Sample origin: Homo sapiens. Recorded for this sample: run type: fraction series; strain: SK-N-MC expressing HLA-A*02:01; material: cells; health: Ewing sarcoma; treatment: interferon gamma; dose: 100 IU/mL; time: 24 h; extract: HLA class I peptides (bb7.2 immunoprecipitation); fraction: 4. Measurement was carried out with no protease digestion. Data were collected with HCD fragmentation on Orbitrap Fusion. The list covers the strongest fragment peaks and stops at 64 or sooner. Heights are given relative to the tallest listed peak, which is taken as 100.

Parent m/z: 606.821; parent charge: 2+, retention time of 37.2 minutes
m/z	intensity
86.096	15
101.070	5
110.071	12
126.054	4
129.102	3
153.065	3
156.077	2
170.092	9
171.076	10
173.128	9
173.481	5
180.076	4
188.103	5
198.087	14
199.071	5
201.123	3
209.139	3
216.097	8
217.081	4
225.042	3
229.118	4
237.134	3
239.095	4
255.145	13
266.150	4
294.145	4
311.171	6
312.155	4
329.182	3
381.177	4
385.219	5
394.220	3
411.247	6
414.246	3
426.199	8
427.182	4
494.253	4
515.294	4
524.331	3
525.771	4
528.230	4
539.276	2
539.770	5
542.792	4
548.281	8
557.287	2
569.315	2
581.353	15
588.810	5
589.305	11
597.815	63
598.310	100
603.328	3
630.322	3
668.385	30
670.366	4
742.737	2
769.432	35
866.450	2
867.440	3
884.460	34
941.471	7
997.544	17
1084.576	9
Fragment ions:
ion	m/z
y2 +HV	255.145
y3 +R	411.247
y4 +L	524.331
y5 +G	581.353
y6 +S	668.385
y7 +T	769.432
y7(2+)	385.219
y8 +D	884.460
y9 +L	997.544
y10 +S	1084.576
y10(2+)	542.792
b2 +QS	216.097
b3 +L	329.182
b10(2+)	548.281
y2-H2O	237.134
y3-NH3	394.220
y8-H2O	866.450
y8-NH3	867.440
b2-H2O	198.087
b2-NH3	199.071
b3-H2O	311.171
b3-NH3	312.155
b4-H2O	426.199
b4-NH3	427.182
b5-NH3	528.230
b9-NH3	941.471
b10-H2O(2+)	539.276
b10-NH3(2+)	539.770
a1	101.070
a2	188.103
p-H2O(2+)	597.815
p-NH3(2+)	598.310
SL-CO internal	173.128
SL internal	201.123
DT internal	217.081
LD internal	229.118
SGLR internal	414.246
imm(L/I)	86.096
imm(H)	110.071
Proposed peptide: QSLDTSGLRHV (prob. 99%)
Formula: C50H85N17O18
Calculated mass: 1211.6258 Da
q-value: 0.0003
Species: Homo sapiens